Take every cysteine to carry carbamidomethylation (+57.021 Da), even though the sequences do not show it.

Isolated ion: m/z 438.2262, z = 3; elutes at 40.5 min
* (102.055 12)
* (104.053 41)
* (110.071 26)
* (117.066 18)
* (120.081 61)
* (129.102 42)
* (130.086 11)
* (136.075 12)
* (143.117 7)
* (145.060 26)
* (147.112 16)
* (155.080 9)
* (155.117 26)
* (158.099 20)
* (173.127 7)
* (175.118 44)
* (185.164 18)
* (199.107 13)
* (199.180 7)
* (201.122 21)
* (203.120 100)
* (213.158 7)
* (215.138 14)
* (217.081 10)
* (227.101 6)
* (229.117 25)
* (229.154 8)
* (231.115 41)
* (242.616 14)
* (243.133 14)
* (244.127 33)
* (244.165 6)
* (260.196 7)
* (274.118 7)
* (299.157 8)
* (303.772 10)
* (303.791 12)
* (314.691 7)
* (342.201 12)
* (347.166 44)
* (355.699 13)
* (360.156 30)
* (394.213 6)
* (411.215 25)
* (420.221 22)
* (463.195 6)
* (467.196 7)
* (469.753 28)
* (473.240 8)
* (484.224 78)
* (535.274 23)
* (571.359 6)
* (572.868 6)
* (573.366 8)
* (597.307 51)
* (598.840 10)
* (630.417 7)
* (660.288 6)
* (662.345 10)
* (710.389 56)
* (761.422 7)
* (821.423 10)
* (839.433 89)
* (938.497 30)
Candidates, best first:
#1 SGVMVELLHGDR - 0.99
Mods: none
Intensity explained: 70%
Bond coverage: 9 of 11
Source protein: UPF0577 protein KIAA1324-like (LOC116295656, A0A6P8HVN7)
Position in protein: 799-810
Order taken from the database: S1-G2, G10-D11
Ions assigned:
* (102.055 12) "imm(E)"
* (104.053 41) "imm(M)"
* (110.071 26) "imm(H)"
* (117.066 18) "a2"
* (120.081 61) "?"
* (129.102 42) "?"
* (130.086 11) "?"
* (136.075 12) "?"
* (143.117 7) "?"
* (145.060 26) "b2"
* (147.112 16) "?"
* (155.080 9) "?"
* (155.117 26) "?"
* (158.099 20) "?"
* (173.127 7) "?"
* (175.118 44) "y1"
* (185.164 18) "?"
* (199.107 13) "?"
* (199.180 7) "?"
* (201.122 21) "VE-CO internal"
* (203.120 100) "VM-CO internal"
* (213.158 7) "?"
* (215.138 14) "EL-CO internal"
* (217.081 10) "?"
* (227.101 6) "?"
* (229.117 25) "VE internal"
* (229.154 8) "?"
* (231.115 41) "VM internal"
* (242.616 14) "y4^2"
* (243.133 14) "EL internal"
* (244.127 33) "b3"
* (244.165 6) "?"
* (260.196 7) "?"
* (274.118 7) "?"
* (299.157 8) "y5^2"
* (303.772 10) "?"
* (303.791 12) "?"
* (314.691 7) "?"
* (342.201 12) "VEL internal"
* (347.166 44) "y3"
* (355.699 13) "y6^2"
* (360.156 30) "MVE internal"
* (394.213 6) "?"
* (411.215 25) "y7-H2O^2"
* (420.221 22) "y7^2"
* (463.195 6) "?"
* (467.196 7) "y4-NH3"
* (469.753 28) "y8^2"
* (473.240 8) "MVEL internal"
* (484.224 78) "y4"
* (535.274 23) "y9^2"
* (571.359 6) "?"
* (572.868 6) "?"
* (573.366 8) "?"
* (597.307 51) "y5"
* (598.840 10) "?"
* (630.417 7) "?"
* (660.288 6) "?"
* (662.345 10) "?"
* (710.389 56) "y6"
* (761.422 7) "?"
* (821.423 10) "y7-H2O"
* (839.433 89) "y7"
* (938.497 30) "y8"

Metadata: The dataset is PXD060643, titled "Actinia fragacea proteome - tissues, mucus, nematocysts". The biological source of the sample is Actinia fragacea. SDT lysis with sonication (tissues homogenised), FASP with trypsin digestion, C18 desalting; nano-LC-MS/MS on PepMap C18 column, Q Exactive HF, positive mode, data-dependent top-15 acquisition. The sample: extract: SDT buffer protein extract, trypsin digest. The proteins were cleaved with trypsin. Fragmentation by HCD; spectra measured on Q Exactive HF.